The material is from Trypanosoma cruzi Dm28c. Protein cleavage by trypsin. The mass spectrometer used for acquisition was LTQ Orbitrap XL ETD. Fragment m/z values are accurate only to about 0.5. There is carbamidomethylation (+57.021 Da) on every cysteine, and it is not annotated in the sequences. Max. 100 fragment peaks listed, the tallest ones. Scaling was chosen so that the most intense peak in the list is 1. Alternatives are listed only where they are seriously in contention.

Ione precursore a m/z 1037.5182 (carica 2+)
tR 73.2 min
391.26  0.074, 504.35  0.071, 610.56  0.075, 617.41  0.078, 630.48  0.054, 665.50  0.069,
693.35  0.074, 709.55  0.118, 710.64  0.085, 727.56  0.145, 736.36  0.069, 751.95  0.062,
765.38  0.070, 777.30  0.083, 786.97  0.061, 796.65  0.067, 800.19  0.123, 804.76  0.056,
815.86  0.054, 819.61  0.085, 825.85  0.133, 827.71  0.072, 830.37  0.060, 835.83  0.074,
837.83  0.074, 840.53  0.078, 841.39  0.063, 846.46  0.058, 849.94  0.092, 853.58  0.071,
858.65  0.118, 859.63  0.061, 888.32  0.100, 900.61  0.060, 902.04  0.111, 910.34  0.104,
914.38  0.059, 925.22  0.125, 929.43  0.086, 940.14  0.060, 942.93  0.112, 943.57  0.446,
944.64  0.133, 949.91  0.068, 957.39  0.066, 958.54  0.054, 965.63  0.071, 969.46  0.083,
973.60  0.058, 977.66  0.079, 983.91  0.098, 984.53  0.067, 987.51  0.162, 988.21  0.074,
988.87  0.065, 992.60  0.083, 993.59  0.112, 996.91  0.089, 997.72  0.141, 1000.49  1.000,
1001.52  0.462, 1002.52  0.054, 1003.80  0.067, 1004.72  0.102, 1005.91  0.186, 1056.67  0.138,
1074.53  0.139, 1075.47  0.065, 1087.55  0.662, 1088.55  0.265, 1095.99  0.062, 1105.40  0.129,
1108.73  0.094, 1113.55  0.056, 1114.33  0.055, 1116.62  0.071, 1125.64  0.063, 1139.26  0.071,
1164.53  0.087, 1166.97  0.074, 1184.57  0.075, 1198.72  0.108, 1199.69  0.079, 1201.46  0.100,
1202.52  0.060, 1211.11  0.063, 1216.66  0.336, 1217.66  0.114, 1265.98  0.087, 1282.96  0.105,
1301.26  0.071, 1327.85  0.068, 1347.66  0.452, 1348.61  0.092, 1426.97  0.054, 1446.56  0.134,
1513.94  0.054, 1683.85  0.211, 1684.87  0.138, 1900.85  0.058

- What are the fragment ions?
  - y3, 391.26
- y4, 504.35
- y5, 617.41
- b6-H2O, 709.55
- b6, 727.56
- a7, 830.37
- b7-H2O, 840.53
- y7, 846.46
- b7, 858.65
- b7 M+1, 859.63
- y8, 943.57
- y8 M+1, 944.64
- b8-H2O, 969.46
- b8, 987.51
- y9, 1000.49
- y9 M+1, 1001.52
- b9, 1074.53
- b9 M+1, 1075.47
- y10, 1087.55
- y10 M+1, 1088.55
- b10-H2O, 1113.55
- y11, 1216.66
- y11 M+1, 1217.66
- y12, 1347.66
- y12 M+1, 1348.61
- y13, 1446.56
- b15, 1683.85
- b15 M+1, 1684.87

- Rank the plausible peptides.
  SLWQLVMESGPNDIISER
Posterior probability: 0.99

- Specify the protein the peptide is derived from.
  Uncharacterized protein (TCDM_09798, V5BDQ3), residues 24 to 41.